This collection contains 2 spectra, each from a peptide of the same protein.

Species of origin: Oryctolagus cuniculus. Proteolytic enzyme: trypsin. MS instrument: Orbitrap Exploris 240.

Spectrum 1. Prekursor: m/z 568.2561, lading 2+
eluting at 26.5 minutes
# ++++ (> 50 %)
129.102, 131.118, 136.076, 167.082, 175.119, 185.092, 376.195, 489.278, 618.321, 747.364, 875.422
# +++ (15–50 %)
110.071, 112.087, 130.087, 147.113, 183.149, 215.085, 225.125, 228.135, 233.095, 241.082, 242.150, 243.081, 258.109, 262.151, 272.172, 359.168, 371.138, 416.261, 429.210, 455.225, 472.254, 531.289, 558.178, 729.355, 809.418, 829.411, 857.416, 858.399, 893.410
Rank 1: EMQEELNSR, 99%
Annotation:
112.087 → imm(R-NH3)
175.119 → y1
228.135 → internal-LN
233.095 → a2
243.081 → b2-H2O
258.109 → internal-QE
262.151 → y2
359.168 → y3-NH3
371.138 → b3-H2O
376.195 → y3
429.210 → y7-H2O++
472.254 → y4-NH3
489.278 → y4
618.321 → y5
729.355 → y6-H2O
747.364 → y6
857.416 → y7-H2O
858.399 → y7-NH3
875.422 → y7

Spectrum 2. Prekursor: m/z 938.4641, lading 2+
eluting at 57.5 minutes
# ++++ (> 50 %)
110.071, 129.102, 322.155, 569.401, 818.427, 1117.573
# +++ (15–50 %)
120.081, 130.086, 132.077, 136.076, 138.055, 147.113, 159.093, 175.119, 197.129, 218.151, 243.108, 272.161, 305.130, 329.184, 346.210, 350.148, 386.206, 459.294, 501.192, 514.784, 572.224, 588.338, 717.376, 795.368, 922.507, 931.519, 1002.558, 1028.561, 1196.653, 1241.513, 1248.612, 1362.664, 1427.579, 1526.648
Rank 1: TGINQNMDAITEELQAK, 99%
Annotation:
129.102 → y1-H2O
130.086 → y1-NH3
147.113 → y1
218.151 → y2
272.161 → b3
329.184 → y3-NH3
346.210 → y3
386.206 → b4
459.294 → y4
588.338 → y5
717.376 → y6
818.427 → y7
931.519 → y8
1002.558 → y9
1117.573 → y10
1248.612 → y11
1362.664 → y12

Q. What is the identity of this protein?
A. Actin cross-linking family 7 (MACF1, A0A5F9DUI0).